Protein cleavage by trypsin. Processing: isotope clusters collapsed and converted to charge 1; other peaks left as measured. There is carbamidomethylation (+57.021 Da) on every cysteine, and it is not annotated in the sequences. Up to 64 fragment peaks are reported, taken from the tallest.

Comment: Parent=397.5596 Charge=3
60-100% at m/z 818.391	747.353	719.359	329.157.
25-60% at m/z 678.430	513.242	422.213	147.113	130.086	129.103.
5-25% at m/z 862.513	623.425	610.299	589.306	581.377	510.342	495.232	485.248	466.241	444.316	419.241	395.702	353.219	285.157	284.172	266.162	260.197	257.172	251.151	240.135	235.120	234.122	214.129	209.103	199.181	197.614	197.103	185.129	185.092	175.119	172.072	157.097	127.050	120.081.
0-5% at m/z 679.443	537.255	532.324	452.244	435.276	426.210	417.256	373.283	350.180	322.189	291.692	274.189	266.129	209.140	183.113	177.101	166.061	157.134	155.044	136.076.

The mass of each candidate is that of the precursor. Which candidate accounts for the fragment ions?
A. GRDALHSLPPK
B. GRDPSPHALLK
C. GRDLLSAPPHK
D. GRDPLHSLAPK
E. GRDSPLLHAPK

B

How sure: almost certain, 99%
Matched peaks:
147.11 y_1+ +K
260.20 y_2+ +L
373.28 y_3+ +L
444.32 y_4+ +A
581.38 y_5+ +H
678.43 y_6+ +P
862.51 y_8+ +PS
214.13 b_2+ +GR
329.16 b_3+ +D
426.21 b_4+ +P
513.24 b_5+ +S
610.30 b_6+ +P
747.35 b_7+ +H
818.39 b_8+ +A
466.24 b_9++ +L
129.10 y_1-H2O+
130.09 y_1-NH3+
197.10 b_2-NH3+
495.23 b_5-H2O+
485.25 a_5+
719.36 a_7+
157.10 int PS-CO
157.13 int AL-CO
185.09 int PS
185.13 int AL
209.10 int HA
235.12 int PH
322.19 int HAL
419.24 int PHAL
532.32 int PHALL